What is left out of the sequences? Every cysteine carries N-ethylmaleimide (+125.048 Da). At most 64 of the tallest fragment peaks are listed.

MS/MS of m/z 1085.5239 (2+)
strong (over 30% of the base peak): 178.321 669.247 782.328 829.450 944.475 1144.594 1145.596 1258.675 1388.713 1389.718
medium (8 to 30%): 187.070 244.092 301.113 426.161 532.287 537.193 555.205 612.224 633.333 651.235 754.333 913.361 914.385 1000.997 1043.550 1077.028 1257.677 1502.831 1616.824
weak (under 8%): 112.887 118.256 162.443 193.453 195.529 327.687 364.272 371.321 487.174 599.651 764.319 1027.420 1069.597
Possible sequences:
* [Gln->pyro-Glu]-QAEGGEGGIMITVDPVTGAQTR (confidence 99%)
Theoretical neutral mass: 2169.0372 Da
Explained intensity: 75%
Bond coverage: 12 of 21
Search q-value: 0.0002
Neutral mass: 2169.033 Da
Fragment annotation: 532.287 [y5+], 633.333 [y6+], 829.450 [y8+], 944.475 [y9+], 1043.550 [y10+], 1144.594 [y11+], 1257.677 [y12+], 1388.713 [y13+], 426.161 [b5+], 555.205 [b6+], 612.224 [b7+], 669.247 [b8+], 782.328 [b9+], 913.361 [b10+], 537.193 [b6-H2O+], 651.235 [b8-H2O+], 764.319 [b9-H2O+], 754.333 [a9+], 1077.028 [precursor-NH3++], 187.070 [int. EG], 244.092 [int. EGG], 301.113 [int. GGEG], 1145.596 [y11+ iso1]

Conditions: The study's record names Yarrowia lipolytica and Rhodotorula toruloides. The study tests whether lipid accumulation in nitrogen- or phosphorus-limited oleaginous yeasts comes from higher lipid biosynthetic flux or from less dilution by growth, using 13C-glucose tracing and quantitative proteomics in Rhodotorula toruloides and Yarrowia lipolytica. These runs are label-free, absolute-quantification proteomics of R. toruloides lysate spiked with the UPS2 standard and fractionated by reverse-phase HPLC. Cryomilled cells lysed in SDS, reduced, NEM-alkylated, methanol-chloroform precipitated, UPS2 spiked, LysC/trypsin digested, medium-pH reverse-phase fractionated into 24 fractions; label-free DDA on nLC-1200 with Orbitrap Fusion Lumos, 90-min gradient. The sample: strain: IFO0880; material: cells; method: label-free data-dependent acquisition, Orbitrap Fusion Lumos. The proteins underwent trypsin digestion. Fragmentation technique: HCD.